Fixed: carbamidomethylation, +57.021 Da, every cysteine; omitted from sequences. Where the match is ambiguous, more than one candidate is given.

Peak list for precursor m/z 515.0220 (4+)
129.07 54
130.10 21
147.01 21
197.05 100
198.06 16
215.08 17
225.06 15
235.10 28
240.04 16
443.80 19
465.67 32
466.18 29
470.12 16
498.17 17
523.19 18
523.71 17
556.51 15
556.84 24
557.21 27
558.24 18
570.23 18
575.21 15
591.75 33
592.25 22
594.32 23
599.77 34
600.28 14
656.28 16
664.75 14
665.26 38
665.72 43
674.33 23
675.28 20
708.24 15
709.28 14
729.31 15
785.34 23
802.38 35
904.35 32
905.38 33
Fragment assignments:
129.07  y1-H2O
665.26  y11 2+
802.38  y7
591.75  y10 2+
785.34  y7-NH3
674.33  y6
147.01  y1
443.80  y11 3+
215.08  a2
470.12  y8 2+
575.21  y5
225.06  b2-H2O
729.31  b6
Plausible peptides:
  ELEQTKFELHQVQQTAK | probable, 90%
Modified residues: none
Chemical formula: C90H145N25O30
Monoisotopic mass: 2056.0589 Da
Mass error: -0.0 ppm
Cleavages seen: 7 of 16
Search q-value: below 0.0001
Neutral mass: 2056.059 Da
Residues whose order the peaks leave open: E1-K6, E8-L9, Q13-A16

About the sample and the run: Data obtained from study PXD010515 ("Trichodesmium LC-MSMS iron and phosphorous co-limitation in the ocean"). The specimen is from Trichodesmium erythraeum IMS101. The sample: strain: IMS101. The proteins underwent trypsin digestion. Acquisition was done on Orbitrap Fusion. The fragment scans are low resolution (about ±0.5 m/z).